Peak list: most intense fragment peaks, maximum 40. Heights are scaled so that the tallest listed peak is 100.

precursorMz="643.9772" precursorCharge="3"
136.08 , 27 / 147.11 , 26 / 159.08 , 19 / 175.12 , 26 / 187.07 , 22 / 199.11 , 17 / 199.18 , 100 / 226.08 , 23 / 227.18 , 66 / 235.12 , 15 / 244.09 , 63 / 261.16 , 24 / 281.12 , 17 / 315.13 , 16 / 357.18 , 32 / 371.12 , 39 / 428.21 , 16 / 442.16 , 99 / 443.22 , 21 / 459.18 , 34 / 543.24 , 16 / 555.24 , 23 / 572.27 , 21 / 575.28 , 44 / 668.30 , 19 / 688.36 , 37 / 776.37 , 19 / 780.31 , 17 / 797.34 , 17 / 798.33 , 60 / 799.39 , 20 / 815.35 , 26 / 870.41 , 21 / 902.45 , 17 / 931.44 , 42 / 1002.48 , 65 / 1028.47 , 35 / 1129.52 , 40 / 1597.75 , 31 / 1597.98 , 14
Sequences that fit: {"[+57.0215]-QSDAINELADQLDQANK": "30%", "QSD[+57.0215]AINELADQLDQANK": "10%"}
Same sequence; the site is what is uncertain.
Neutral mass: 1928.910 Da
Explained peaks (best match):
- y1, 147.11
- int DA-CO, 159.08
- int DA, 187.07
- int NE-H2O, 226.08
- int NE, 244.09
- y2, 261.16
- int ADQ, 315.13
- int INE, 357.18
- b3-NH3, 371.12
- int AINE, 428.21
- b4-NH3, 442.16
- y4-NH3, 443.22
- b4, 459.18
- b5-NH3, 555.24
- b5, 572.27
- y5, 575.28
- b6-H2O, 668.30
- y6, 688.36
- b7-H2O, 797.34
- b7-NH3, 798.33
- y7-NH3, 799.39
- b7, 815.35
- y8, 931.44
- y9, 1002.48

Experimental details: organism=Schistosoma mansoni. Conditions of this sample: material: esophageal fragment; time: adult, 45 days after mouse infection. Digest: trypsin.